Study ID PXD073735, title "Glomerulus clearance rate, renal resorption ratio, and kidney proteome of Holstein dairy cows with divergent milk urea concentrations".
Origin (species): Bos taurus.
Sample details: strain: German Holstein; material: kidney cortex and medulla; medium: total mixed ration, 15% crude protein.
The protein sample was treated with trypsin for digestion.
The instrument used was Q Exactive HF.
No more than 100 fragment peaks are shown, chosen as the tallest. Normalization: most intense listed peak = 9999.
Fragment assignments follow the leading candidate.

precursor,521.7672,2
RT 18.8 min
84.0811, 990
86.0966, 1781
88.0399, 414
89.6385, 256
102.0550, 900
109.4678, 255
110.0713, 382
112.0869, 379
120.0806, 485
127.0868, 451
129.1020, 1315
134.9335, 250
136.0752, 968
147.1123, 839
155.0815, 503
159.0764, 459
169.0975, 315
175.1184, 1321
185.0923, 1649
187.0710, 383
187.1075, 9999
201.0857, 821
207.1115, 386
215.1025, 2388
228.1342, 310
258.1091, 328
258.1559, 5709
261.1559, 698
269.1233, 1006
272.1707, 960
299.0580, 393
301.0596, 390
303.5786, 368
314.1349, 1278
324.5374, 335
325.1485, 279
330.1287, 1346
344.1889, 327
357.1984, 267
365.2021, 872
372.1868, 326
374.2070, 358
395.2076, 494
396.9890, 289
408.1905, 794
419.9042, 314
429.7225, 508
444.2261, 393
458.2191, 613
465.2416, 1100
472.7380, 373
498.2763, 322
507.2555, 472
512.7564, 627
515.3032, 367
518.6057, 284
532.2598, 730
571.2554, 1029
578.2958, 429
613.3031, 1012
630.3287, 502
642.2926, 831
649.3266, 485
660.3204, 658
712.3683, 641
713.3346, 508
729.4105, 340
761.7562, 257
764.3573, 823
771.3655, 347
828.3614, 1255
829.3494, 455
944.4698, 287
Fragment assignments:
175.1184	y1
272.1707	y2
515.3032	y4
258.1559	y4 2+
630.3287	y5
365.2021	y6 2+
429.7225	y7 2+
465.2416	y8 2+
185.0923	b2
314.1349	b3
771.3655	b7
498.2763	y4-NH3
613.3031	y5-NH3
712.3683	y6-NH3
512.7564	precursor-H2O 2+
88.0399	imm D
102.0550	imm E
112.0869	imm R-NH3
Proposed peptide: (ac)-AAEVDSRPR (near certain, 99%)
Chemical formula: C42H71N15O16; Monoisotopic mass: 1041.5203 Da; Precursor error: -0.5 ppm; Matched intensity: 31%; Cleavages seen: 7 of 8; Protein: V-type proton ATPase subunit B, kidney isoform (ATP6V1B1, P31407); Neutral mass: 1041.520 Da; Residues whose order the peaks leave open: S6-R7
Probably co-isolated: DVDAAYM(ox)NK [z=2] - y1 147.1123, b2 215.1025, y2 261.1559, b3 330.1287, y3 408.1905, y4 571.2554, y5 642.2926